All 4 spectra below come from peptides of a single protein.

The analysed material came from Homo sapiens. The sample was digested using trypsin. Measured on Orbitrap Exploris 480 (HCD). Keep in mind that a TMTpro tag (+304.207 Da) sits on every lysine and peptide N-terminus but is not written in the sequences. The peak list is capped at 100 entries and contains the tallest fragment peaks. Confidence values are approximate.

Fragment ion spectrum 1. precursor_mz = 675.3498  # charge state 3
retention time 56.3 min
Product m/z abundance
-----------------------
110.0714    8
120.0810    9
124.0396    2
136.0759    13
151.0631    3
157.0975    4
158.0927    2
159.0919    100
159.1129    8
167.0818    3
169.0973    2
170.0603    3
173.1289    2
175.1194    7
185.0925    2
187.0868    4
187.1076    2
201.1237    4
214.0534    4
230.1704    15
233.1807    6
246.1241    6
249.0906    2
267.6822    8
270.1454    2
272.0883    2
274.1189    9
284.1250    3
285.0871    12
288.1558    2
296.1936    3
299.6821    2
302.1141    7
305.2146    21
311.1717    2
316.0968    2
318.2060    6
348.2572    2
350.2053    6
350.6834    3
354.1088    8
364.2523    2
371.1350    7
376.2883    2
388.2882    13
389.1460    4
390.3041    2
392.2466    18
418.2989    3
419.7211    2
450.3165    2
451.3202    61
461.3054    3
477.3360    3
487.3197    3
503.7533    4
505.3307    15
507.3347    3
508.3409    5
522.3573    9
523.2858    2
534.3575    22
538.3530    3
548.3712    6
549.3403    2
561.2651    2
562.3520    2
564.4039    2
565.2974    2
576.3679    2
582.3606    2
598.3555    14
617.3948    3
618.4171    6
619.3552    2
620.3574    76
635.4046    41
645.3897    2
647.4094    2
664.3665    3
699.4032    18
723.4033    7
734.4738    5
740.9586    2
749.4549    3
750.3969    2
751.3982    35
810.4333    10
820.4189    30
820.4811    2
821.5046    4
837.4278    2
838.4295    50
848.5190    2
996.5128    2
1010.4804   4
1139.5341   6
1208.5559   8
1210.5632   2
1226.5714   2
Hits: {"SIDMSWDSVTM(+15.99)K": "99%"}
Fragment assignments:
ion	m/z
immonium W	159.0919
int(SV-CO)	159.1129
int(SV-H2O)	169.0973
int(VT-CO)	173.1289
int(SV)	187.1076
int(VT)	201.1237
int(SW-CO)	246.1241
int(TM(+15.99))	249.0906
y2-CH4SO++	267.6822
int(SVT-H2O)	270.1454
int(SW)	274.1189
int(SVT)	288.1558
y2++	299.6821
int(WD)	302.1141
tag ion	305.2146
y3-CH4SO++	318.2060
y3++	350.2053
a1	364.2523
int(SWD-H2O)	371.1350
int(SWD)	389.1460
b1	392.2466
y1	451.3202
a2	477.3360
b2-H2O	487.3197
b2	505.3307
y2-CH4SO	534.3575
y2	598.3555
b3	620.3574
y3-CH4SO	635.4046
y3	699.4032
a4	723.4033
y4-CH4SO	734.4738
b4	751.3982
a5	810.4333
b5-H2O	820.4189
y5-CH4SO	821.5046
b5	838.4295
b7	1139.5341
b8-H2O	1208.5559
b8	1226.5714

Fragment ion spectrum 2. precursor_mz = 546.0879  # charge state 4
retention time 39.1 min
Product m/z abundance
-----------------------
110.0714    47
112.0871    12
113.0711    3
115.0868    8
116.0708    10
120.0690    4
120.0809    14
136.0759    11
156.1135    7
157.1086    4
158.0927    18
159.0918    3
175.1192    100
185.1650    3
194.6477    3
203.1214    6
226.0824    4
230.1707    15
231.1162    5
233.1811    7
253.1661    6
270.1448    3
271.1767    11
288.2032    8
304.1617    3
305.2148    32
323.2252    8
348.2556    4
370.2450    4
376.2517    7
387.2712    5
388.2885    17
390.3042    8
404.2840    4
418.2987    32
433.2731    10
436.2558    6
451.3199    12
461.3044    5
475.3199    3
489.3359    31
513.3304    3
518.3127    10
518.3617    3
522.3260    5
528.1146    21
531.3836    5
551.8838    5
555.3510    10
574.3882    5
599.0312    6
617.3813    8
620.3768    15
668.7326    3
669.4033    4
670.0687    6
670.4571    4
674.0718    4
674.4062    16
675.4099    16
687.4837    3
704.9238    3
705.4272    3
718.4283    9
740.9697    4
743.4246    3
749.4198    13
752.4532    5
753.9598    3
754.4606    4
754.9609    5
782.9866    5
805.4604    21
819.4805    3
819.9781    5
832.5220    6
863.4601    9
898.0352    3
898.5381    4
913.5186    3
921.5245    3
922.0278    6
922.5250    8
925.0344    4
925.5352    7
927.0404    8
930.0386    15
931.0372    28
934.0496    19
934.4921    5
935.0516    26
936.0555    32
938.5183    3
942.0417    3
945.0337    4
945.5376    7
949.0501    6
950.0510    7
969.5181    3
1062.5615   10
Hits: {"LLRKQESTVMVLR": "99%"}
Fragment assignments:
ion	m/z
immonium R-NH3	112.0871
y1-H2O	157.1086
y1-NH3	158.0927
y1	175.1192
y2-NH3	271.1767
y2	288.2032
tag ion	305.2148
y3-NH3	370.2450
y3	387.2712
a1	390.3042
b1	418.2987
y4	518.3127
b8+++	522.3260
b2	531.3836
b4-NH3++	551.8838
b9+++	555.3510
b10+++	599.0312
y5	617.3813
b3-NH3	670.4571
b3	687.4837
y6	718.4283
b8++	782.9866
y7	805.4604
b9++	832.5220
b10++	898.0352
b10++ isotope	898.5381
y9	1062.5615

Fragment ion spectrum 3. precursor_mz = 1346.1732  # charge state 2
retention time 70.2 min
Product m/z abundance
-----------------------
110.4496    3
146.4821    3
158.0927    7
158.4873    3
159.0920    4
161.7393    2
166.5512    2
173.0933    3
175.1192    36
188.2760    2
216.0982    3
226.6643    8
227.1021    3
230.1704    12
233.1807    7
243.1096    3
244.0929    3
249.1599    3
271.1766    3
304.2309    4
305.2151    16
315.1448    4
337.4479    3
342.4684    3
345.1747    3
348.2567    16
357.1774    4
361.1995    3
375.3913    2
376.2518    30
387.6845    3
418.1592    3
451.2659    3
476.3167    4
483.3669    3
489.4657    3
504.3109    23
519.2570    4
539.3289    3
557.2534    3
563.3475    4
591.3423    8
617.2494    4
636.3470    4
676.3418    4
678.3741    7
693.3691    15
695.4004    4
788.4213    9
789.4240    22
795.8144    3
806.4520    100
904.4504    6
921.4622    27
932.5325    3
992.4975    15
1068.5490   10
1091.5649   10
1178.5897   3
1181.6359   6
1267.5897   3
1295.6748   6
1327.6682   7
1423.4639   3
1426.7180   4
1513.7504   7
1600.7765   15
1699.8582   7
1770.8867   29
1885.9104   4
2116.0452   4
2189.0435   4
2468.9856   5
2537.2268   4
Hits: {"AQSSQDAVSSMNLFDLGGQYLR": "99%"}
Fragment assignments:
ion	m/z
y1-NH3	158.0927
y1	175.1192
int(QS)	216.0982
int(GGQ)	243.1096
int(QD)	244.0929
y2-NH3	271.1766
tag ion	305.2151
int(AVSS)	345.1747
a1	348.2567
b1	376.2518
int(SSQD)	418.1592
y3	451.2659
a2	476.3167
b2	504.3109
a3	563.3475
b3	591.3423
y5	636.3470
y6-NH3	676.3418
b4	678.3741
y6	693.3691
b5-H2O	788.4213
y7-NH3	789.4240
y7	806.4520
b6	921.4622
b7	992.4975
y9	1068.5490
b8	1091.5649
b9	1178.5897
y10	1181.6359
y11	1295.6748
y12	1426.7180
y13	1513.7504
y14	1600.7765
y15	1699.8582
b15	1885.9104

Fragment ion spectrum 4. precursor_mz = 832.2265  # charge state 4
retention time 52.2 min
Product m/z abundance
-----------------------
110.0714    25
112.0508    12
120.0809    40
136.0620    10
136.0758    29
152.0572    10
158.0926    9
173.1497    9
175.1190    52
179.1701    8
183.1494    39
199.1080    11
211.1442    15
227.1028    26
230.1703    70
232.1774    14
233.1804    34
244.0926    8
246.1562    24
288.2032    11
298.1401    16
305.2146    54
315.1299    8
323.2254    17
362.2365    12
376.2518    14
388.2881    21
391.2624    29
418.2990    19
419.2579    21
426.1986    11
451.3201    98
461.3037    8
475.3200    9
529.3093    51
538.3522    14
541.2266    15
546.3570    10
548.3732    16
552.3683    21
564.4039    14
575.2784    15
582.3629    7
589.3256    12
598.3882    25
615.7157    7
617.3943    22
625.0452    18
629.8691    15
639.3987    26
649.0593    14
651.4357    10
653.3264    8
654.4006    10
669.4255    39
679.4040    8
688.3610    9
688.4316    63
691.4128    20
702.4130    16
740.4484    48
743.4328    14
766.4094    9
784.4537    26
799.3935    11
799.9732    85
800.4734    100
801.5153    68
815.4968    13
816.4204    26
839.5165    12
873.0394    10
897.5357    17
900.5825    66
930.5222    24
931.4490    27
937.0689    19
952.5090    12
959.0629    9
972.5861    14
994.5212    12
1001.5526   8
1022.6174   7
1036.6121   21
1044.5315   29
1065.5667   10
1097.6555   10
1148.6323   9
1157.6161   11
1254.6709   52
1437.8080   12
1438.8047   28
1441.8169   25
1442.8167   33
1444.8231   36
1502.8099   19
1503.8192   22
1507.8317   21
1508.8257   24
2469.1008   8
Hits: {"NIKVGRPSNIGQAQPIIDQLAEEAR": "99%"}
Fragment assignments:
ion	m/z
y1-NH3	158.0926
y1	175.1190
y2	246.1562
tag ion	305.2146
a1	391.2624
b1	419.2579
y5	575.2784
b11+++	582.3629
b12+++	625.0452
y6	688.3610
b14+++	691.4128
y7-NH3	799.3935
y7	816.4204
b11++	873.0394
y8	931.4490
b12++	937.0689
b13++	972.5861
b14++	1036.6121
y9	1044.5315
y10	1157.6161
y11	1254.6709

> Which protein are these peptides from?
Poly(U)-binding-splicing factor PUF60 (PUF60, Q9UHX1).

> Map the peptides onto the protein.
SIDMSWDSVTMK (157-168), NIKVGRPSNIGQAQPIIDQLAEEAR (199-223), AQSSQDAVSSMNLFDLGGQYLR (277-298), LLRKQESTVMVLR (455-467).

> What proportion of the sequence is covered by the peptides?
Sequence coverage is 13% (72 of 559 residues).